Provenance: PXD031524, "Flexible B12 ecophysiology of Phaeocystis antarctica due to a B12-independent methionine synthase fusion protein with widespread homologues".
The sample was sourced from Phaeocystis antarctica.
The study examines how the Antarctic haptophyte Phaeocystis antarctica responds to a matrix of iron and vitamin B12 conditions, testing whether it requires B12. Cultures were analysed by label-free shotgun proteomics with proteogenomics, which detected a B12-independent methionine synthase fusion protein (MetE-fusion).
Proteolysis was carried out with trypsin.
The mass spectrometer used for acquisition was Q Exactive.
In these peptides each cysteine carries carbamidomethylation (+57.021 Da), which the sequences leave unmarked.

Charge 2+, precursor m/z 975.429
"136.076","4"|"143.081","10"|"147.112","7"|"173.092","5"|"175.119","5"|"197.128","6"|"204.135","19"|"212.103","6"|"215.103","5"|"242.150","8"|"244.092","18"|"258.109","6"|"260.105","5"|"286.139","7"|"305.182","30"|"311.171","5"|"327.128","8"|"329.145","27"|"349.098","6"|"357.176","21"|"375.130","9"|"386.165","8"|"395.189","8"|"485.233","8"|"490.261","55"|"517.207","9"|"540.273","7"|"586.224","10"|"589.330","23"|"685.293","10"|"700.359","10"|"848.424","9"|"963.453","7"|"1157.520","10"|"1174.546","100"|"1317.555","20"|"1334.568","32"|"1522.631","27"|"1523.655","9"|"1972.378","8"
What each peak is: 143.081 [b2], 147.112 [y1], 204.135 [y2], 212.103 [internal-PN], 215.103 [internal-VD], 242.150 [b3], 244.092 [internal-DAG], 260.105 [internal-MQ], 286.139 [internal-AVD], 305.182 [y3], 327.128 [internal-PND], 349.098 [internal-GMC], 357.176 [b4], 375.130 [internal-DMQ], 485.233 [b6], 490.261 [y5], 586.224 [internal-PNDMQ], 589.330 [y6], 685.293 [internal-PNDMQV], 700.359 [y7-NH3], 848.424 [y8], 963.453 [y9], 1157.520 [y11-NH3], 1174.546 [y11], 1317.555 [y12-NH3], 1334.568 [y12], 1522.631 [y14]
Proposed peptide: AAVDAGMCPNDMQVGQTGK (99%)
Calculated mass: 1948.8441 Da; Matched intensity: 82%; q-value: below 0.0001; Protein: Electron transfer flavoprotein alpha/beta-subunit N-terminal domain-containing protein (PANT1444_LOCUS16932, A0A7S0F3M5); Protein positions: 258-276; Stretches of unproven order: P9-N10, M12-Q13, G15-Q16